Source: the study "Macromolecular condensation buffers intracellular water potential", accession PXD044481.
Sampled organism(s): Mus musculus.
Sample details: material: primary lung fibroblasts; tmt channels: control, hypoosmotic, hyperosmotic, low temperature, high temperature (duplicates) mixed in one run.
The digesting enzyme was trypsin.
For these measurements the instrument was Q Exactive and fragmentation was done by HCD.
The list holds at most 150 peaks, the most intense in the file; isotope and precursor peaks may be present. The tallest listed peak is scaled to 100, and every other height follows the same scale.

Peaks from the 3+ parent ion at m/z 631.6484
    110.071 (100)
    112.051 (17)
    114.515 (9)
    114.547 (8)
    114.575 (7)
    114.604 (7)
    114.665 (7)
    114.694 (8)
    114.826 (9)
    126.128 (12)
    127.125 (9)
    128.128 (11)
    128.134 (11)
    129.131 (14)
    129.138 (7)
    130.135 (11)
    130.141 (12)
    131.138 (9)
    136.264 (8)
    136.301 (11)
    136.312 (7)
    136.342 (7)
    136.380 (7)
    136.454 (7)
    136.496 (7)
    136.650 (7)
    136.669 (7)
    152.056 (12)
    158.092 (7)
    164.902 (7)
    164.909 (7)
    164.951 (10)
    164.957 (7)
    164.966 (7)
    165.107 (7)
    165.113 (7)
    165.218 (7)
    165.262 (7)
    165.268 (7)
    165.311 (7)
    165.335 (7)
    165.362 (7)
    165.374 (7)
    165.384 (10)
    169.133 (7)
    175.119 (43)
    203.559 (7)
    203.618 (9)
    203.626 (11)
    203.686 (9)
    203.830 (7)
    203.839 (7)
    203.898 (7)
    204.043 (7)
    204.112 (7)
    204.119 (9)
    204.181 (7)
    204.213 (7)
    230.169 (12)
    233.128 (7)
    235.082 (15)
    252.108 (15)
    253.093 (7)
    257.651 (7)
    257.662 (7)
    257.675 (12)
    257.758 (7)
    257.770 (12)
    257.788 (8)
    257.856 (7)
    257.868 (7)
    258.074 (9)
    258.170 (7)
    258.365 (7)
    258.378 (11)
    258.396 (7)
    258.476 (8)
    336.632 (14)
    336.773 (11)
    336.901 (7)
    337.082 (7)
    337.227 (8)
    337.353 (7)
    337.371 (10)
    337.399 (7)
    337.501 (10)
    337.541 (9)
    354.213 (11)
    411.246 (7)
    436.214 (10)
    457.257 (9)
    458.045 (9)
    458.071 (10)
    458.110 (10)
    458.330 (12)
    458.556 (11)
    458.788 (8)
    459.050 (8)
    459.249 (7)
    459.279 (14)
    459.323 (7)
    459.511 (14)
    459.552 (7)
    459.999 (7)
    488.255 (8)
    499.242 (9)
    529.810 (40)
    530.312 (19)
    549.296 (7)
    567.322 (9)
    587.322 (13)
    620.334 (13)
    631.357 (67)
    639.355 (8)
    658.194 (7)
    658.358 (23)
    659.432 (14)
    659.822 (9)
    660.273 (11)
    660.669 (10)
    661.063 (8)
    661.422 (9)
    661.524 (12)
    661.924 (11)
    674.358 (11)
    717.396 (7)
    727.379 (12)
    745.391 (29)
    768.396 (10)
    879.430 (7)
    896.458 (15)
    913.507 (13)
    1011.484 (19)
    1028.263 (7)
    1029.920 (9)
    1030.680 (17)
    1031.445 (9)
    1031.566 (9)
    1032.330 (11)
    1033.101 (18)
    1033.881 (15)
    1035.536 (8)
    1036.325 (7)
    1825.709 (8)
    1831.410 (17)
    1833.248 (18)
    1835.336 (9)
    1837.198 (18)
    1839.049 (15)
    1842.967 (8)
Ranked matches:
#1 [TMT6plex]-EEVASHDQEVEHVR | 99%
Calculated monoisotopic mass: 1891.9227 Da | Error: +0.3 ppm | Backbone bonds with an ion: 10 of 13 | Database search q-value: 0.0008 | Protein: Cingulin (Cgn, P59242) | Residues: 494-507 | Measured neutral mass: 1891.923 Da | Order not fixed by the main ion series: E1-E2, V10-E11, H12-V13
Ion assignments:
- y1 +R, 175.119
- y3 +HV, 411.246
- y5 +VE, 639.355
- y6 +E, 768.396
- y7 +Q, 896.458
- y8 +D, 1011.484
- b2 +[TMT6plex]-EE, 488.255
- b3 +V, 587.322
- b4 +A, 658.358
- b5 +S, 745.391
- b7++ +HD, 499.242
- y1-NH3, 158.092
- y7-NH3, 879.430
- b5-H2O, 727.379
- a5, 717.396
- H immonium, 110.071
- tag ion, 230.169
- tag reporter, 126.128
- tag reporter, 127.125
- tag reporter, 128.128
- tag reporter, 128.134
- tag reporter, 129.131
- tag reporter, 129.138
- tag reporter, 130.135
- tag reporter, 130.141
- tag reporter, 131.138